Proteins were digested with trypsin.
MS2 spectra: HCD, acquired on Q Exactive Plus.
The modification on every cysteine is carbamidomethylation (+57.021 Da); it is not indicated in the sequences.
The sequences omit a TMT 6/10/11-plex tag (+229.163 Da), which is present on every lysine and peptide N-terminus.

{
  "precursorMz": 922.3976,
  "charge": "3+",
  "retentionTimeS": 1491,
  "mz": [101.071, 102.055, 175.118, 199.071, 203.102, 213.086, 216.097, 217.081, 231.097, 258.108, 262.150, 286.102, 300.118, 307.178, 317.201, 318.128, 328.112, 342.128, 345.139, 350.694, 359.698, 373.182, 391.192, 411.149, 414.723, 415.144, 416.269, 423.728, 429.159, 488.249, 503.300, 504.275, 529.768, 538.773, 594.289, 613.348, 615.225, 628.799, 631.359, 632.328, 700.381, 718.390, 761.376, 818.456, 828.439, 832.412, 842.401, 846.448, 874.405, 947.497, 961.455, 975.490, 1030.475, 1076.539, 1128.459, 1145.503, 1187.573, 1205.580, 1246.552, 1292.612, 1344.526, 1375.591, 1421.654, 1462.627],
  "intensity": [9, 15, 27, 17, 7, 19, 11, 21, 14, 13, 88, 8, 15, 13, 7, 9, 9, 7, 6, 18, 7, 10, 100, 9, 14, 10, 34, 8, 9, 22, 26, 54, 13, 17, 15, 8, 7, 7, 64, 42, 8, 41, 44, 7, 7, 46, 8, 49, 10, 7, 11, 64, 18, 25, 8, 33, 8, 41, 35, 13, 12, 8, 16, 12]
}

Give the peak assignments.
imm. Q 101.071
imm. E 102.055
y1 175.118
int ES-H2O 199.071
int ET-CO 203.102
int ET-H2O 213.086
int SQ 216.097
int ES 217.081
int ET 231.097
int QE 258.108
y2 262.150
int TES-H2O 300.118
b1 317.201
int TES 318.128
int SQE 345.139
y3-H2O 373.182
y3 391.192
b2 416.269
b3 503.300
y4 504.275
b4-H2O 613.348
b4 631.359
y5 632.328
b5-H2O 700.381
b5 718.390
y6 761.376
a6 818.456
b6-H2O 828.439
y7 832.412
b6 846.448
a7 947.497
y8 961.455
b7 975.490
y9-H3PO4 1030.475
b8 1076.539
y9 1128.459
y10-H3PO4 1145.503
b9-H2O 1187.573
b9 1205.580
y11-H3PO4 1246.552
b10 1292.612
y11 1344.526
y12-H3PO4 1375.591
b11 1421.654
y13-H3PO4 1462.627

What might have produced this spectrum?
1) SVSQSQETESETDS[+79.9663]EAEQIESR (0.99)

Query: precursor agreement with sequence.
The error is -1.9 ppm, given a calculated m/z of 922.3994.